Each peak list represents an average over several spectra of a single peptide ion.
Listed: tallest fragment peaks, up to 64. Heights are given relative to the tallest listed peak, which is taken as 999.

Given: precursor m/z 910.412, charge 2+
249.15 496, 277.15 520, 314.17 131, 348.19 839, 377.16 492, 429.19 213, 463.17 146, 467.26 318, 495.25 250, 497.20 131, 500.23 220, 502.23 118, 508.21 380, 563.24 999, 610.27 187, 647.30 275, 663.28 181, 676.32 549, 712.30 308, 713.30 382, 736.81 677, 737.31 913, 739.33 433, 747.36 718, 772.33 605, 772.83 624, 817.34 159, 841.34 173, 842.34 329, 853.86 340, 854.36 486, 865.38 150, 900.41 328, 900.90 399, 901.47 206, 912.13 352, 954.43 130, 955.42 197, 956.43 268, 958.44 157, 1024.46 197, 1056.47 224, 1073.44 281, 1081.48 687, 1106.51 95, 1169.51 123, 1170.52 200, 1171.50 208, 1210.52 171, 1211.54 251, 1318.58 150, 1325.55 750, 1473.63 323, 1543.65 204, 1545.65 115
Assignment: IYAFN[Deamidated]EGNYALWDDK 0.99
Elemental formula: C85H114N18O27
Theoretical neutral mass: 1818.8101 Da
Identified fragments: a2 249.15, b2 277.15, b3 348.19, y3 377.16, int AFN[Deamidated]E 463.17, a4 467.26, b4 495.25, int YAFN[Deamidated] 497.20, y4 563.24, b5 610.27, y11(2+) 663.28, y5 676.32, y12(2+) 736.81, y12(2+)+i 737.31, b6 739.33, y6 747.36, y13(2+) 772.33, y13(2+)+i 772.83, y14(2+) 853.86, y14(2+)+i 854.36, y8 1024.46, b9 1073.44, y9 1081.48, y10 1210.52, y10+i 1211.54, y11 1325.55, y13 1543.65

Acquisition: Species of origin: Zea mays. Fragmentation technique: CID.